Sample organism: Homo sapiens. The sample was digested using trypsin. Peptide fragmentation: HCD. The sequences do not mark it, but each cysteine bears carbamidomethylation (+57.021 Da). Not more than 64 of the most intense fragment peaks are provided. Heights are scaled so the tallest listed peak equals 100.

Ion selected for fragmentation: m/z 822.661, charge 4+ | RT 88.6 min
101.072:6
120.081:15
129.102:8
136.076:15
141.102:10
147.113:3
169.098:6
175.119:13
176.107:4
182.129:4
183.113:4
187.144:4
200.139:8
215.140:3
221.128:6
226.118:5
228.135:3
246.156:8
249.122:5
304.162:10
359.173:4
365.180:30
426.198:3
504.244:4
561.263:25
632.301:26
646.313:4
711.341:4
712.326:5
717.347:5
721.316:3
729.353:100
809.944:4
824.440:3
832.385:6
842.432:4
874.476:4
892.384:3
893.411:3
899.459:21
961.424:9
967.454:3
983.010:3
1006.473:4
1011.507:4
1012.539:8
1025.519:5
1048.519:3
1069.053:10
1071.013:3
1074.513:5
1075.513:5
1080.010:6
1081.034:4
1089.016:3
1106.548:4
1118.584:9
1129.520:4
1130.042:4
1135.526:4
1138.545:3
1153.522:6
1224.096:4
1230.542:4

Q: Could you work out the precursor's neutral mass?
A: Take the m/z, subtract 1.00728, multiply what remains by 4, and you get 3286.615 Da.

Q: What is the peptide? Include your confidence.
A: FTQSM(ox)KLDGELGGQTLEHSTVLGLPAGAEER
Chance of being right: 99%
Competing matches: none close

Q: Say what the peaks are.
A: 175.119 y1, 304.162 y2, 504.244 y4, 561.263 y5, 632.301 y6, 729.353 y7, 365.180 y7(2+), 842.432 y8, 899.459 y9, 1012.539 y10, 983.010 y19(2+), 1011.507 y20(2+), 249.122 b2, 967.454 b8, 1153.522 b10, 1089.016 b20(2+), 1138.545 b21(2+), 711.341 y7-18, 712.326 y7-17, 824.440 y8-18, 359.173 b3-18, 1006.473 b9-18, 1135.526 b10-18, 1080.010 b20-18(2+), 1130.042 b21-17(2+), 221.128 a2, 141.102 int(PA-28), 169.098 int(PA), 187.144 int(TL-28), 215.140 int(TL), 226.118 int(PAG), 228.135 int(LGG), 426.198 int(PAGAE), 101.072 immonium Q, 120.081 immonium F

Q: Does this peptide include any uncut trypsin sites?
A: 1 missed: after K6.

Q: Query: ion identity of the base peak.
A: Identity of m/z 729.353: y7 - the last 7 residues (PAGAEER), charge 1+.

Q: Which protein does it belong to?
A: Gamma-tubulin complex component 2 (TUBGCP2, Q9BSJ2), residues 765 to 795.